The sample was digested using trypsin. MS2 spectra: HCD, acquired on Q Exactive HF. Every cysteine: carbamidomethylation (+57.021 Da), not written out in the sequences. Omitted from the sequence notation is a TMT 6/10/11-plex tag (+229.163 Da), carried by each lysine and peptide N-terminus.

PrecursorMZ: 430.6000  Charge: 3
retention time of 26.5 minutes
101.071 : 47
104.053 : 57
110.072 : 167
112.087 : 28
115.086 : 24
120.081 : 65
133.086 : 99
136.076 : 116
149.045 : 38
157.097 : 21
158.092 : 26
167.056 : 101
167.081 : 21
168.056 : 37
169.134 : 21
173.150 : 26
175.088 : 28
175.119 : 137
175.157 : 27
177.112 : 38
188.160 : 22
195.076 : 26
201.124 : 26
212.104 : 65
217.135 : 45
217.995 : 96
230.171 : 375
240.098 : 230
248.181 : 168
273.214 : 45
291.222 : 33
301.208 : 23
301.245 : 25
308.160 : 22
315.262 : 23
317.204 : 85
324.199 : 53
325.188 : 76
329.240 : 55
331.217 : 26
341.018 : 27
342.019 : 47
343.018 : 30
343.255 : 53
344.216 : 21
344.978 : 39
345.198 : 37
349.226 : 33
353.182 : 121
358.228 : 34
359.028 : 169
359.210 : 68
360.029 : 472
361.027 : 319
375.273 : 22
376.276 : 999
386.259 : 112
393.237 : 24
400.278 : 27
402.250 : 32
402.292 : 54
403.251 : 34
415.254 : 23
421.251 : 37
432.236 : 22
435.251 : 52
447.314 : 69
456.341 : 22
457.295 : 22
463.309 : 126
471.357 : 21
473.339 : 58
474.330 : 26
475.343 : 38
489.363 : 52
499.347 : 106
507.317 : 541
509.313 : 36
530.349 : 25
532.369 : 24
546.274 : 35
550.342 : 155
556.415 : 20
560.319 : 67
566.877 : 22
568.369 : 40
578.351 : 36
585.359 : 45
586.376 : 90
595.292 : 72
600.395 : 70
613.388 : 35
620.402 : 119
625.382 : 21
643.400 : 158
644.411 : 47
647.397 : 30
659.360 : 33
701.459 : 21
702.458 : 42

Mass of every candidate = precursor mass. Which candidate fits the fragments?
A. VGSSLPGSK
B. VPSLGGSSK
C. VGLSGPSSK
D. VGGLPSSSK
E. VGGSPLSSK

It's C: VGLSGPSSK. Compare the matched b and y ions: 5 for A, 4 for B, 10 for C, 5 for D and 5 for E.

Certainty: 0.99
Annotation:
m/z 376.276: y1
m/z 463.309: y2
m/z 550.342: y3
m/z 647.397: y4
m/z 324.199: y4²⁺
m/z 329.240: b1
m/z 386.259: b2
m/z 499.347: b3
m/z 586.376: b4
m/z 643.400: b5
m/z 568.369: b4-H2O
m/z 625.382: b5-H2O
m/z 301.245: a1
m/z 471.357: a3
m/z 230.171: intact tag